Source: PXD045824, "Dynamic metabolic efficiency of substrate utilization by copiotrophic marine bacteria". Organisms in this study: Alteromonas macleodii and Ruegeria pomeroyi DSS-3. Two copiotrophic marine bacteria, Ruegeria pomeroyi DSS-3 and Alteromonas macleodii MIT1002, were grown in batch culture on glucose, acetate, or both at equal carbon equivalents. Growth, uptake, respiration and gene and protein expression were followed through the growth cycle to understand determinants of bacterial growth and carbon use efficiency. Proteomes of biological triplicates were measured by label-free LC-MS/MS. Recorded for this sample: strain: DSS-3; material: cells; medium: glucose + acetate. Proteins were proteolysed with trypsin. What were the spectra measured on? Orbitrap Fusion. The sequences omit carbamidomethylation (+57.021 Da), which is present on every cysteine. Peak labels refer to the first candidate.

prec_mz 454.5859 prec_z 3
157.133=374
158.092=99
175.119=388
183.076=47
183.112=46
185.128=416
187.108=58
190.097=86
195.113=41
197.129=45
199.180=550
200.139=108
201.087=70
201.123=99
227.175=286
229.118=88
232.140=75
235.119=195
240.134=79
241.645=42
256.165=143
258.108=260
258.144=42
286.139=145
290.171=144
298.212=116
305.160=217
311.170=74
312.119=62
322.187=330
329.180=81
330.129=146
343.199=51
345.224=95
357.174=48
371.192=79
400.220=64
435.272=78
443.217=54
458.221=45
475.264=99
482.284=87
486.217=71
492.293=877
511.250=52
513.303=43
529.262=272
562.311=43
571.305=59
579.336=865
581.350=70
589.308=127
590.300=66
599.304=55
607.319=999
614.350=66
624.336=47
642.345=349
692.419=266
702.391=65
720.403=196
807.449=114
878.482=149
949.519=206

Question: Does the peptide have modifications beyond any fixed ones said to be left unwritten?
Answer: No, nothing to report.

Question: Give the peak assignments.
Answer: 175.119 y1+ +R; 322.187 y2+ +F; 435.272 y3+ +L; 492.293 y4+ +G; 607.319 y5+ +D; 720.403 y6+ +L; 200.139 b2+ +AK; 329.180 b3+ +E; 400.220 b4+ +A; 529.262 b5+ +E; 642.345 b6+ +I; 158.092 y1-NH3+; 305.160 y2-NH3+; 475.264 y4-NH3+; 589.308 y5-H2O+; 702.391 y6-H2O+; 183.112 b2-NH3+; 311.170 b3-H2O+; 511.250 b5-H2O+; 624.336 b6-H2O+; 614.350 a6+; 183.076 internal EA-H2O; 201.087 internal EA; 201.123 internal LD-CO; 229.118 internal LD; 240.134 internal KE-H2O; 258.144 internal KE; 286.139 internal LDG; 312.119 internal EAE-H2O; 330.129 internal EAE; 443.217 internal EAEI; 458.221 internal KEAE

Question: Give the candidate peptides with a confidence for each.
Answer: AKEAEILDGLFR, 99%
Another precursor seems to contribute: ILALAADIPHLGR/3 at m/z 453.94, with 227.175 b2+; 232.140 y2+; 298.212 b3+; 345.224 y3+; 482.284 y4+; 579.336 y5+; 692.419 y6+; 807.449 y7+; 878.482 y8+; 949.519 y9+